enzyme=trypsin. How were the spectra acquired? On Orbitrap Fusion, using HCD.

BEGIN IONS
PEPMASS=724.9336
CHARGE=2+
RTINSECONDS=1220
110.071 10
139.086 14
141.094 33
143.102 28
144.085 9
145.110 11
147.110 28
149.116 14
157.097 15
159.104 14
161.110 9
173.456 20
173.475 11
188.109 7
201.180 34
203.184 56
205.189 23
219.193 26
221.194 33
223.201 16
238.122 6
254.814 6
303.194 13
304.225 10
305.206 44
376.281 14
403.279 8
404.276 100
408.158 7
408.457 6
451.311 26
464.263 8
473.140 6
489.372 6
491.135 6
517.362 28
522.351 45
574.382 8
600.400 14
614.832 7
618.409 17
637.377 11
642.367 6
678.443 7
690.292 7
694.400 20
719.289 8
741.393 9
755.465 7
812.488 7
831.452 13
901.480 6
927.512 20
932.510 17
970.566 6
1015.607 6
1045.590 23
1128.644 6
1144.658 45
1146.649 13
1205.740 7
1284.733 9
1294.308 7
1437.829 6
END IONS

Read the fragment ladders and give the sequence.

The 2+ precursor ion, m/z 724.9336, has neutral mass 1447.853 Da.

y-ion series, C-terminus onward, starting at 19.018 (water plus a proton):
y1 451.311: +432.293 = K(+304.21)
y2 522.351: +71.040 = A
y3 637.377: +115.026 = D
y4 694.400: +57.023 = G
y5 831.452: +137.052 = H
y6 932.510: +101.058 = T
y7 1045.590: +113.080 = L/I
Spacing between the final y ion and MH+: 403.27 = V with the terminal +304.21

b ions in order from the N-terminus, measured from a proton (1.007):
b1 404.276: +403.269 = V with the terminal +304.21
b2 517.362: +113.086 = L/I
b3 618.409: +101.047 = T
b4 755.465: +137.056 = H
b5 812.488: +57.023 = G
b6 927.512: +115.024 = D
From the final b ion to the whole peptide (MH+ minus water): 503.34 = a gap that may be A + K(+304.21) (this step gives no order)

[iTRAQ8plex]-VITHGDAK[iTRAQ8plex] matches; calculated mass 1447.861 Da. Telling L from I takes more than these masses.

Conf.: secure, 99%
Ions assigned:
mz,ion
110.071,immonium H
376.281,a1
404.276,b1
451.311,y1
464.263,b6 2+
489.372,a2
517.362,b2
522.351,y2
600.400,b3-H2O
618.409,b3
637.377,y3
694.400,y4
755.465,b4
812.488,b5
831.452,y5
927.512,b6
932.510,y6
1045.590,y7